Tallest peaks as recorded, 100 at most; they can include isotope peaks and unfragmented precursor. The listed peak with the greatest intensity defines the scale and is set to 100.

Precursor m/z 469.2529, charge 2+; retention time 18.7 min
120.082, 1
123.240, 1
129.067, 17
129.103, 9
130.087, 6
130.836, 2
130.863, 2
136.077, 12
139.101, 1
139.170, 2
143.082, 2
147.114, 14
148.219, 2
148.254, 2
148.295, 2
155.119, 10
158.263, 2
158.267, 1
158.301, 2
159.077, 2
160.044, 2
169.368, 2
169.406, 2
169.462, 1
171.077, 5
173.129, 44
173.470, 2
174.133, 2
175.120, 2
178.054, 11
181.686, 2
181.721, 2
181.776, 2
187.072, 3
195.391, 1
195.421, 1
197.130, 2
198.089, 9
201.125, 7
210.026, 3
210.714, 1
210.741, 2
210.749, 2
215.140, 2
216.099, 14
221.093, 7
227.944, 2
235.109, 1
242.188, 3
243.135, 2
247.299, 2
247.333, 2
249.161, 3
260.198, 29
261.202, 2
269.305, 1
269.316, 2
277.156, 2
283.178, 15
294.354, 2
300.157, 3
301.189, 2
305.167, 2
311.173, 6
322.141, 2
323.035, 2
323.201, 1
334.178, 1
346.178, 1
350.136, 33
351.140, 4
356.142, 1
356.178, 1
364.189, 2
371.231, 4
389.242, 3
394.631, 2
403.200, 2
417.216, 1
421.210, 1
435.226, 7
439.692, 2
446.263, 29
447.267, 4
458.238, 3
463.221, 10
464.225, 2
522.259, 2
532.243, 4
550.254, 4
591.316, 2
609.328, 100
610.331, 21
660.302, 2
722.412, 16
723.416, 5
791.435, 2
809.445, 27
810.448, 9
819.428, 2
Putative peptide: GASIYGEIK (confidence 99%)
Elemental formula: C42H68N10O14
Source protein: 3-oxoacyl-(Acyl-carrier-protein) synthase, KASII (fabB, Q1Q0M9)
Residues: 248-256
Organism: Kuenenia stuttgartiensis
Observed mass: 936.491 Da
Fragment assignments: 129.07 b2 | 129.10 y1-H2O | 130.09 y1-NH3 | 136.08 imm Y | 147.11 y1 | 159.08 int AS | 173.13 int SI-CO | 174.13 int SI-CO isotope | 187.07 int GE | 198.09 b3-H2O | 201.13 int SI | 215.14 int EI-CO | 216.10 b3 | 221.09 int YG | 242.19 y2-H2O | 243.14 int EI | 249.16 int IY-CO | 260.20 y2 | 261.20 y2 isotope | 277.16 int IY | 300.16 int GEI | 305.17 y5++ | 311.17 b4-H2O | 334.18 int IYG | 346.18 int SIY-H2O | 350.14 int YGE | 351.14 int YGE isotope | 364.19 int SIY | 371.23 y3-H2O | 389.24 y3 | 421.21 int SIYG | 435.23 int ASIY | 446.26 y4 | 447.27 y4 isotope | 463.22 int IYGE | 464.23 int IYGE isotope | 591.32 y5-H2O | 609.33 y5 | 610.33 y5 isotope | 660.30 b7-H2O | 722.41 y6 | 723.42 y6 isotope | 791.44 y7-H2O | 809.45 y7 | 810.45 y7 isotope

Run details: Sample organism: Candidatus Kuenenia stuttgartensis. The sample: run type: fraction series; strain: CSTR1; material: cell extract; extract: size exclusion fraction F18 (0.5 mL); fraction: F18. Enzyme used for proteolysis: trypsin. Acquisition: HCD on Orbitrap Fusion.